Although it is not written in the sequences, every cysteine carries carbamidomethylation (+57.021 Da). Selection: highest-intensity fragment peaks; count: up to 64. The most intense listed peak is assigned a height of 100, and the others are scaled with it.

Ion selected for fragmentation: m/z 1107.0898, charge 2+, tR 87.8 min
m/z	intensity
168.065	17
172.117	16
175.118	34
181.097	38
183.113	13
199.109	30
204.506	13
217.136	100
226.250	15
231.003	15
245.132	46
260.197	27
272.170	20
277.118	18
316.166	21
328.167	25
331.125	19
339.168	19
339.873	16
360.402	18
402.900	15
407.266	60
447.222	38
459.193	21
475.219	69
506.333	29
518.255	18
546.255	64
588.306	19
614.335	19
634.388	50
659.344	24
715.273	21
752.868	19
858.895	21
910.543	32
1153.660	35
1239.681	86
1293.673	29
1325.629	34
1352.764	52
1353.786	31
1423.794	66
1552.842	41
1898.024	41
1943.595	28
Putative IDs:
1. MIAPTFEALSNQYLGAVFLK - 99%
PTMs: none
Precursor mass error: +2.2 ppm
Bond coverage: 11 of 19
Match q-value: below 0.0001
Measured neutral mass: 2212.165 Da
Order not shown by the fragments: M1-I2, P4-F6, S10-Q12, Y13-L14, G15-A16, L19-K20
Ions assigned:
- 260.20: y2
- 407.27: y3
- 506.33: y4
- 634.39: y6
- 910.54: y8
- 1239.68: y11
- 1352.76: y12
- 1423.79: y13
- 1552.84: y14
- 1898.02: y17
- 245.13: b2
- 316.17: b3
- 217.14: a2
- 181.10: int(PT-H2O)
- 199.11: int(PT)
- 277.12: int(FE)
- 475.22: int(PTFE)
- 546.26: int(PTFEA)
- 659.34: int(PTFEAL)

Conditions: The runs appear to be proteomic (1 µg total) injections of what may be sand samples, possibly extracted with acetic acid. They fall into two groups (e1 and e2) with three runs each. Protease used: trypsin. Acquired with HCD fragmentation.